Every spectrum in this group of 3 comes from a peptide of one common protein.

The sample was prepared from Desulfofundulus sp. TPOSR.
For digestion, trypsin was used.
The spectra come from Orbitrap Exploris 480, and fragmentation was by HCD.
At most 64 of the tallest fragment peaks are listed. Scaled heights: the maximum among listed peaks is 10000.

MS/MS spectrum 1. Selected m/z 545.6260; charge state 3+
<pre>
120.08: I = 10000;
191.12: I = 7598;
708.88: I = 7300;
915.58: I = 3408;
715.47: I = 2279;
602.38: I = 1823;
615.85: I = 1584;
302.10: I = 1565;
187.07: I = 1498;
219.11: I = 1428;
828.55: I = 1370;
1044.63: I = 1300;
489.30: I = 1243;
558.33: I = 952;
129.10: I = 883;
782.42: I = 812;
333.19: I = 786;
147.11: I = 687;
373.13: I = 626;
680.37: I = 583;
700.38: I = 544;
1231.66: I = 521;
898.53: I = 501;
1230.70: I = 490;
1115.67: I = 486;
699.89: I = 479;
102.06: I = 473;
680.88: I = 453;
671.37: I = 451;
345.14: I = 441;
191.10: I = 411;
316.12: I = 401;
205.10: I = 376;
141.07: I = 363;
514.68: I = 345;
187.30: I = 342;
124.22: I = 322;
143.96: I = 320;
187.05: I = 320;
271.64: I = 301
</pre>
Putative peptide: AFGEDAESLLLRWK 0.99
Assigned peaks: [(147.11, "y1"), (333.19, "y2"), (489.30, "y3"), (602.38, "y4"), (715.47, "y5"), (828.55, "y6"), (915.58, "y7"), (1044.63, "y8"), (1115.67, "y9"), (558.33, "y9(2+)"), (1230.70, "y10"), (615.85, "y10(2+)"), (680.37, "y11(2+)"), (708.88, "y12(2+)"), (782.42, "y13(2+)"), (219.11, "b2"), (129.10, "y1-18"), (671.37, "y11-18(2+)"), (700.38, "y12-17(2+)"), (191.12, "a2"), (187.07, "internal GE"), (205.10, "internal FG"), (302.10, "internal GED"), (373.13, "internal GEDA"), (102.06, "imm. E"), (120.08, "imm. F")]

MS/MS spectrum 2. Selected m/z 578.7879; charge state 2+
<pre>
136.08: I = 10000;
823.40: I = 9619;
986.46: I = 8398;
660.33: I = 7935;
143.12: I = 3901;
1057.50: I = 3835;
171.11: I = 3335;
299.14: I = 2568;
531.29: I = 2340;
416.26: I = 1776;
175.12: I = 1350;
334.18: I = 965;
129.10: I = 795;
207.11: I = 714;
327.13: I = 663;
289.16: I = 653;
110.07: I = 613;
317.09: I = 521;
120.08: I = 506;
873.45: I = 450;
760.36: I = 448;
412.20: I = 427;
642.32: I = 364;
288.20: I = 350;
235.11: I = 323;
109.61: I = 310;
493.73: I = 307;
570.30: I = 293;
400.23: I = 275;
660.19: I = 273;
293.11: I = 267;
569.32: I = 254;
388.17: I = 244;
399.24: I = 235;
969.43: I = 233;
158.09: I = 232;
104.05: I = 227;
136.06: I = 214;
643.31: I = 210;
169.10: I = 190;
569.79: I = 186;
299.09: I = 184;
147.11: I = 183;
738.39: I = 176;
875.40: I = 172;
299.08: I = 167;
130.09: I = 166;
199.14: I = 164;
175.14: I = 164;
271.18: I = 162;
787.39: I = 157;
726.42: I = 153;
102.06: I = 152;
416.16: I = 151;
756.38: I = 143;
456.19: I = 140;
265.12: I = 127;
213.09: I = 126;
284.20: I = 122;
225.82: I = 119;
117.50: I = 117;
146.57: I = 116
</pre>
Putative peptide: VAYYEDQLR 0.99
Assigned peaks: [(175.12, "y1"), (288.20, "y2"), (416.26, "y3"), (531.29, "y4"), (660.33, "y5"), (823.40, "y6"), (412.20, "y6(2+)"), (986.46, "y7"), (493.73, "y7(2+)"), (1057.50, "y8"), (171.11, "b2"), (334.18, "b3"), (158.09, "y1-17"), (271.18, "y2-17"), (399.24, "y3-17"), (642.32, "y5-18"), (643.31, "y5-17"), (969.43, "y7-17"), (143.12, "a2"), (207.11, "internal AY-28"), (235.11, "internal AY"), (265.12, "internal YE-28"), (293.11, "internal YE"), (299.14, "internal YY-28"), (327.13, "internal YY"), (102.06, "imm. E"), (136.08, "imm. Y")]

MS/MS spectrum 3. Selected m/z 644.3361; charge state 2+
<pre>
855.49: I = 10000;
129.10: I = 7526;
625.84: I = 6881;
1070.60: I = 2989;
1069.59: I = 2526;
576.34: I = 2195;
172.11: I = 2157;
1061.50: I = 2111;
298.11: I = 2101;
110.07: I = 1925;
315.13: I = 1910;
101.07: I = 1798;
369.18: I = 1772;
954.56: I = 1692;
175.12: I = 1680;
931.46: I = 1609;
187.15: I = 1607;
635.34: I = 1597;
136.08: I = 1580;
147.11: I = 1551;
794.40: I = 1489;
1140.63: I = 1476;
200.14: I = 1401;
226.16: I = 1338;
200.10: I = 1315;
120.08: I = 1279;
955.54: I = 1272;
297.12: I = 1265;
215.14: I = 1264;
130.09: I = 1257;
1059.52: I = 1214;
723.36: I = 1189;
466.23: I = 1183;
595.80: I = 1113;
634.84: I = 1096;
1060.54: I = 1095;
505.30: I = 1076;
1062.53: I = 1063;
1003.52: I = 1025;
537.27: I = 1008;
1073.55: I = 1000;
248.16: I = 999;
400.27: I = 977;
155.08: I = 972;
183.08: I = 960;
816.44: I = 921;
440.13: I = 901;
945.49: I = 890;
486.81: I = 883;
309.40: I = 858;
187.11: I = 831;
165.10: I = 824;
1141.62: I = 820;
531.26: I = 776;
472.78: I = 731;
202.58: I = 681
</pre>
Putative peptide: TLAAHAYWQAR 0.98
Assigned peaks: [(175.12, "y1"), (723.36, "y5"), (794.40, "y6"), (931.46, "y7"), (466.23, "y7(2+)"), (1073.55, "y9"), (537.27, "y9(2+)"), (215.14, "b2"), (187.15, "a2"), (635.34, "p-18(2+)"), (101.07, "imm. Q"), (110.07, "imm. H"), (136.08, "imm. Y")]

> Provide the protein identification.
Methionine synthase II (Cobalamin-independent) (SAMN02745219_00626, A0A1M6CC59, Desulfofundulus thermosubterraneus).

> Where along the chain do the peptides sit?
VAYYEDQLR (152-160), TLAAHAYWQAR (166-176), AFGEDAESLLLRWK (288-301).

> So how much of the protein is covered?
Of the 356 residues in the protein, the peptides cover 34, or 10%.